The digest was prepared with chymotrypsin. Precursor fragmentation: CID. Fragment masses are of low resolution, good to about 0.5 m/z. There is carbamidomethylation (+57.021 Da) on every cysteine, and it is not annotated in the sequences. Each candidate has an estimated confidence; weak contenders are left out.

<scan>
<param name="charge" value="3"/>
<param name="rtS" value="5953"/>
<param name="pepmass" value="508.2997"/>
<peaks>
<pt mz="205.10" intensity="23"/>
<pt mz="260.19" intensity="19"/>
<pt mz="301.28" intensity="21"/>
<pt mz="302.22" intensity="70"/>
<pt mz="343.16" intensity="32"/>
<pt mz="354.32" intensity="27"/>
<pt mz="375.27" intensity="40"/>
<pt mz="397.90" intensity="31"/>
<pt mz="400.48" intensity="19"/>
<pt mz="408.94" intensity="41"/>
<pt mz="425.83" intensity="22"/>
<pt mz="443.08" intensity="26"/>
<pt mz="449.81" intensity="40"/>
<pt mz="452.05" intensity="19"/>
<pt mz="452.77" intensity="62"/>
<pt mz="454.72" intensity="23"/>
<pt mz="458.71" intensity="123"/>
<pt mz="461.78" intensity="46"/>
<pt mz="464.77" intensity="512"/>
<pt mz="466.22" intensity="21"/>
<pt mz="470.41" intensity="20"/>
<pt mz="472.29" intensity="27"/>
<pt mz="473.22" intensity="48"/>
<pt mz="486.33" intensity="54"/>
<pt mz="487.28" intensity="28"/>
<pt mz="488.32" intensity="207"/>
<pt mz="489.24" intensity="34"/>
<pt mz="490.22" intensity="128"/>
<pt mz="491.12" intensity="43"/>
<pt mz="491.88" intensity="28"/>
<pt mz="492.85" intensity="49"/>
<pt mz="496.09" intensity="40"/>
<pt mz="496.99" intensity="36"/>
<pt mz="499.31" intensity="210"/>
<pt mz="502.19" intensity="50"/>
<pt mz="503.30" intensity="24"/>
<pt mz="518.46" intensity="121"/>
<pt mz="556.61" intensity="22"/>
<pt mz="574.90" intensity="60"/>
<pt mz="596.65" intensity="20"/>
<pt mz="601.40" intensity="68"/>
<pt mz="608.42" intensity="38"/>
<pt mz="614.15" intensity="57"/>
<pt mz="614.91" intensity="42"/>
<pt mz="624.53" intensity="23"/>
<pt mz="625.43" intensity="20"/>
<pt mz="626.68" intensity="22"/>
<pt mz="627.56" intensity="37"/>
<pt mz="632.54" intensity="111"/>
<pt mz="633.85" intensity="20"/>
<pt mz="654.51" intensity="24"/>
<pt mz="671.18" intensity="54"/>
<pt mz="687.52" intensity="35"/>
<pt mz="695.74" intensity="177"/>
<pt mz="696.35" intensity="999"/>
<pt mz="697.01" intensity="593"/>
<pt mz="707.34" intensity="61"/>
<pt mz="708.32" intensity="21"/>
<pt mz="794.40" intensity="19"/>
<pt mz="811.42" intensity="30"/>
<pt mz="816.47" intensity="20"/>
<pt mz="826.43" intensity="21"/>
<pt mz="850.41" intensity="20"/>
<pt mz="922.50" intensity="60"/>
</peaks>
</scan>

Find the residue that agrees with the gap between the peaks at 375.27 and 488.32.
The difference is 113.05, which corresponds to leucine or isoleucine (L/I), residue mass 113.08.

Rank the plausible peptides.
KGPEPVVSQIIDKL
ID confidence: near certain

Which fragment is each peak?
- y2, 260.19
- b7++, 354.32
- y3, 375.27
- y7++, 408.94
- y8++ or b13-H2O+++, 458.71
- b9++, 461.78
- b13+++, 464.77
- y4, 488.32
- y4 13C, 489.24
- y9-NH3++ or y9-H2O++, 499.31
- b10++, 518.46
- b11++, 574.90
- y5, 601.40
- b6, 608.42
- b12++, 632.54
- b13++, 696.35
- b7, 707.34
- b7 13C, 708.32
- b8, 794.40
- y7, 816.47
- b9, 922.50

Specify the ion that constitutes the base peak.
The ion observed at m/z 696.35 is b13++. It represents the first 13 residues (KGPEPVVSQIIDK), charge 2+.

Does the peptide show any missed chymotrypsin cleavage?
Zero.

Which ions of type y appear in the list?
y2, y3, y4, y5 and y7.

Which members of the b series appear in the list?
b6, b7, b8, b9, b10, b11, b12 and b13.